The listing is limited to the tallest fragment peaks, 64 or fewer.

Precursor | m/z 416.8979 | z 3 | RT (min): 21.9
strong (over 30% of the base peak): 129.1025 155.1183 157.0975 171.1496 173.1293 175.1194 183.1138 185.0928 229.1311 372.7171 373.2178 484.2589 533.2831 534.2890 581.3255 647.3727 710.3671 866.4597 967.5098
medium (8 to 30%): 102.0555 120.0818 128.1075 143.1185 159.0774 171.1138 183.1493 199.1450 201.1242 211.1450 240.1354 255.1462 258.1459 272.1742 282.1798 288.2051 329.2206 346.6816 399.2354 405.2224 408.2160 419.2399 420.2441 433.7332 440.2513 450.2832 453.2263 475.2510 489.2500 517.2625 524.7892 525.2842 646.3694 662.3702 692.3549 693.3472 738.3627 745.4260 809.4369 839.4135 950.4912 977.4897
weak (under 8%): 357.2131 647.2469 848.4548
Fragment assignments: no ion series assigned
Candidate sequences: unassigned
Neutral mass: 1247.672 Da

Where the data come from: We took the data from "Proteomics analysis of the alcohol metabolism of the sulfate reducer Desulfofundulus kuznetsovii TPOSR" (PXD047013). This one is from Desulfofundulus sp. TPOSR. Sample details: strain: TPOSR (DSM 110707); genome: GCF_011393055.1; material: cells; treatment: lactate (20 mM) as electron donor; time: mid-exponential phase. Digestion protease: trypsin. Instrument: Orbitrap Exploris 480 (fragmentation by HCD).